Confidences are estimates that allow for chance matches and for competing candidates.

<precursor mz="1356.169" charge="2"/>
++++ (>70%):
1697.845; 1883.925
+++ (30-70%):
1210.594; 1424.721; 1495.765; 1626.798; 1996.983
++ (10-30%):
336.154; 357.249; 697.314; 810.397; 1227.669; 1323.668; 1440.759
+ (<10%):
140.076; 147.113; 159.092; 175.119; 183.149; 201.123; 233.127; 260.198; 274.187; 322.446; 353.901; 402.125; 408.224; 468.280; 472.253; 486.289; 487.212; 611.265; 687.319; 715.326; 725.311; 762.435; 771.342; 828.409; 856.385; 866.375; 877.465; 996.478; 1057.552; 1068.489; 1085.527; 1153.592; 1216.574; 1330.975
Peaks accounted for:
147.113: y1 +K
260.198: y2 +L
357.249: y3 +P
486.289: y4 +E
762.435: y6 +YL
877.465: y7 +D
1153.592: y9 +FE
1210.594: y10 +G
1323.668: y11 +L
1424.721: y12 +T
1495.765: y13 +A
1626.798: y14 +M
1697.845: y15 +A
1883.925: y16 +W
1996.983: y17 +L
201.123: b2 +TV
487.212: b5 +NGD
715.326: b7 +DL
828.409: b8 +L
1085.527: b10 +WA
1216.574: b11 +M
468.280: y4-18
697.314: b7-18
810.397: b8-18
996.478: b9-18
1068.489: b10-17
402.125: int NGDD
159.092: immonium W
Rank 1: TVNGDDLLWAMATLGFEDYLEPLK (99%)
Formula: C124H187N27O39S
Monoisotopic mass: 2710.3200 Da
Matched intensity: 86%
Precursor neutral mass: 2710.323 Da
Order not fixed by the main ion series: T1-V2, N3-D5, D6-L7, F16-E17, Y19-L20

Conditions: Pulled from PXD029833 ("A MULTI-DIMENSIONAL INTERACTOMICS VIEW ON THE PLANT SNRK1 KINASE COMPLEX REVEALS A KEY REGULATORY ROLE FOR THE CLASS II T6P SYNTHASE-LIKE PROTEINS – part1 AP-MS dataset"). Organism(s): Arabidopsis thaliana. Protease for the digest: trypsin.